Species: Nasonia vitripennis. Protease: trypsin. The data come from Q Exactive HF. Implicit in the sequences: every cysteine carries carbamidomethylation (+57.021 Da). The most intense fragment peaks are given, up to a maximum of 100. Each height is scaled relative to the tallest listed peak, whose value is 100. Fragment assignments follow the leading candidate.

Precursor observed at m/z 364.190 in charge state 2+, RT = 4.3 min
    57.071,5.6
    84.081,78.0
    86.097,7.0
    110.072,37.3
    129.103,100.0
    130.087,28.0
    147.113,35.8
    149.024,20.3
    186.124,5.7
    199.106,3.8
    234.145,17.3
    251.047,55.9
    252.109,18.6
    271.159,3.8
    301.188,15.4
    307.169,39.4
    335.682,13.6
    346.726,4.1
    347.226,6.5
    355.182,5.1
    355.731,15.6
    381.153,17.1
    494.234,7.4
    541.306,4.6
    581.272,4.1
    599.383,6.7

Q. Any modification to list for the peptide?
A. Modifications to report: none.

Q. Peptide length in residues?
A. It has 7 residues.

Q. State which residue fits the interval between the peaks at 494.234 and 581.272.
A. Between the peaks lies a gap of 87.038, matching serine (S), for which the residue mass is 87.032.

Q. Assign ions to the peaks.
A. y1 = 147.113, y2 = 234.145, y3 = 347.226, y5++ = 307.169, y6++ = 335.682, b3 = 252.109, b4 = 381.153, b5 = 494.234, b6 = 581.272, y1-H2O = 129.103, y1-NH3 = 130.087, parent-H2O++ = 355.182, imm K-NH3 = 84.081, imm L/I = 86.097, imm H = 110.072

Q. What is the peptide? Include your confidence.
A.
1) GGHELSK (99%)

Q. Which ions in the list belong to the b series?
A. b3, b4, b5 and b6.

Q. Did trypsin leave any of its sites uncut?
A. None were missed.

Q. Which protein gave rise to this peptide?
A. Superoxide dismutase [Cu-Zn] (100116946, A0A7M7GD77), residues 125 to 131.

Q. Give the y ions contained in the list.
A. y1, y2, y3, y5 and y6.